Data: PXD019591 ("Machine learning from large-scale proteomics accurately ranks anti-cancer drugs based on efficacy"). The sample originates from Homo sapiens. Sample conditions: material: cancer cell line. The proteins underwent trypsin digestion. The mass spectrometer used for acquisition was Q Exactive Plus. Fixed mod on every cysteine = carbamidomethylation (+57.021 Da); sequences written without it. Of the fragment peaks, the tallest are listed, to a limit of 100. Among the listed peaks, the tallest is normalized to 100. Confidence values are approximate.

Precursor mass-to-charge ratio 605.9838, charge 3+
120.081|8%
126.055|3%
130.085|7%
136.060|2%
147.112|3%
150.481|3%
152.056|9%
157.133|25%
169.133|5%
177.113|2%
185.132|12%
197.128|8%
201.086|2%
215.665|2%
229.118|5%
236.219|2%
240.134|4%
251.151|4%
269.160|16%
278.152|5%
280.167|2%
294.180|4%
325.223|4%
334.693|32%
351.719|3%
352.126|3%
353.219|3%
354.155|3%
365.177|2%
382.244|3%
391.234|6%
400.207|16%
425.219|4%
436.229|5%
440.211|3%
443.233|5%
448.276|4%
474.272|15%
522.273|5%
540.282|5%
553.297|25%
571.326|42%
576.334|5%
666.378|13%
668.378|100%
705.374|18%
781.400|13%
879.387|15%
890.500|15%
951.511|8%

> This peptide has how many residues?
17 residues.

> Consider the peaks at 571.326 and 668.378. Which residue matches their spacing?
The observed gap, 97.052, agrees with the residue mass of proline (P), 97.053.

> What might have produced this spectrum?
{"LGS[Phospho]IAEIDLGVPPPVMK": 0.99}

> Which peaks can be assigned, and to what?
mz,ion
147.112,y1
278.152,y2
474.272,y4
571.326,y5
668.378,y6
334.693,y6^2+
879.387,b8
130.085,y1-17
240.134,b3-98
353.219,b4-98
553.297,b6-98
666.378,b7-98
781.400,b8-98
951.511,b10-98
169.133,internal VP-28
197.128,internal VP
201.086,internal AE
229.118,internal ID
294.180,internal VPP
352.126,internal S[Phospho]IA
391.234,internal VPPP
425.219,internal PPVM
522.273,internal PPPVM

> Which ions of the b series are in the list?
b8.